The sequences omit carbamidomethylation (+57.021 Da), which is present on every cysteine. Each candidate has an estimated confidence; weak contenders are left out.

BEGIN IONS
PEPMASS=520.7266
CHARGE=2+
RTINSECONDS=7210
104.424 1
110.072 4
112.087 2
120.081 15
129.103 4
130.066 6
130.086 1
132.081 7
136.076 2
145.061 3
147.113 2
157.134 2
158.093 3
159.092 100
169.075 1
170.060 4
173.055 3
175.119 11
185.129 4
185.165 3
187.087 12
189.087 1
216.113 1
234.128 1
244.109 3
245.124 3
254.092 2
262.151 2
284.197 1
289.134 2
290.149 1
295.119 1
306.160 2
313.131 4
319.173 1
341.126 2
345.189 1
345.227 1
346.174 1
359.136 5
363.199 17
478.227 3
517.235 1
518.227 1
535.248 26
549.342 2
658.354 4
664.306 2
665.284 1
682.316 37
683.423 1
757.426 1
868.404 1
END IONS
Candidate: DGWFGDTSR
Estimated probability: 0.99
Modifications: none | Backbone bonds with an ion: 7 of 8 | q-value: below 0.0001 | Source protein: Methionine aminopeptidase (map, A0ABR4RIW8) | Location: 106-114 | Protein's organism: Bordetella bronchiseptica | Stretches of unproven order: D1-G2
Explained peaks: 112.087 [imm(R-NH3)], 120.081 [imm(F)], 145.061 [a2], 158.093 [y1-NH3], 159.092 [imm(W)], 173.055 [b2], 175.119 [y1], 189.087 [TS internal], 216.113 [GW-CO internal], 244.109 [GW internal], 245.124 [y2-NH3], 262.151 [y2], 341.126 [b3-H2O], 345.189 [y3-H2O], 346.174 [y3-NH3], 359.136 [b3], 363.199 [y3], 478.227 [y4], 517.235 [y5-H2O], 518.227 [y5-NH3], 535.248 [y5], 664.306 [y6-H2O], 665.284 [y6-NH3], 682.316 [y6], 868.404 [y7]
Probably co-isolated: ALVVPTDVAR (2+, m/z 520.81): 185.129 [b2], 284.197 [b3], 345.227 [y3], 658.354 [y6], 757.426 [y7]

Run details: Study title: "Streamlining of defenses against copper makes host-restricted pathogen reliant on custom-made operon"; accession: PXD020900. Organism(s): Bordetella bronchiseptica. Recorded for this sample: material: cells; medium: Stainer-Scholte medium. Protease used: trypsin. Note that the instrument was Q Exactive.